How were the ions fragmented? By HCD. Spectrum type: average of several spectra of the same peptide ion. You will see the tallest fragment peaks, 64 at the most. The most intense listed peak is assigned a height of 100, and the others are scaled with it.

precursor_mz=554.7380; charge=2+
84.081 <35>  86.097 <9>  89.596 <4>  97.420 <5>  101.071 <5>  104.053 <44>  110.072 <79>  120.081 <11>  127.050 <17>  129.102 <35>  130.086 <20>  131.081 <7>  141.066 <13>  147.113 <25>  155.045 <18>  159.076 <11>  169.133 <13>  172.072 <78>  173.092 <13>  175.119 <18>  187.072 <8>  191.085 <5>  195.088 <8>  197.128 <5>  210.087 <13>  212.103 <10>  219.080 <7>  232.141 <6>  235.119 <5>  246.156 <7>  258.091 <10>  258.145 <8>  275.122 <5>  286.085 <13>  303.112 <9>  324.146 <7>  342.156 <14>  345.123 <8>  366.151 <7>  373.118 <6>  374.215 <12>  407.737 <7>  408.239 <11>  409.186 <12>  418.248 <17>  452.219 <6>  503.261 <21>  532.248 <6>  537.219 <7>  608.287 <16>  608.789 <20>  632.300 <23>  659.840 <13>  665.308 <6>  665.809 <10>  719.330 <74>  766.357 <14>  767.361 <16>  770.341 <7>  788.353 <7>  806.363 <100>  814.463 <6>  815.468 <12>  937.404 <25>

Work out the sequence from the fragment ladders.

The neutral mass is 1107.461 Da for the 2+ precursor at m/z 554.7380.

y series, read from the C-terminus, starting from water plus a proton (19.018):
y1 175.119: +156.101 = R
y2 246.156: +71.037 = A
y3 374.215: +128.059 = Q
y4 503.261: +129.046 = E
y5 632.300: +129.039 = E
y6 719.330: +87.030 = S
y7 806.363: +87.033 = S
y8 937.404: +131.041 = M
Subtract the last y ion from the whole peptide (MH+): 171.06 = a gap, perhaps G + N

b ladder (N-terminus first), start = proton (1.007):
b2 172.072: +171.065 = a gap, perhaps G + N
b3 303.112: +131.040 = M

Reading, N- to C-terminus: <171.065>MSSEEQAR (unresolved stretches are given as masses).

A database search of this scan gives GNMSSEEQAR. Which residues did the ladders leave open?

171.065 = GN (calculated 171.064)
Calculated mass 1107.461 Da; observed 1107.461 Da.

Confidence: firm
Fragment ions: {"y1": 175.12, "y2": 246.16, "y3": 374.22, "y4": 503.26, "y5": 632.30, "y6": 719.33, "y7": 806.36, "y8": 937.40, "b2": 172.07, "b3": 303.11, "y7-H2O": 788.35, "b2-NH3": 155.05, "b3-NH3": 286.09, "b4-NH3": 373.12, "MS-CO internal": 191.09, "MS internal": 219.08, "immonium Q": 101.07, "immonium M": 104.05}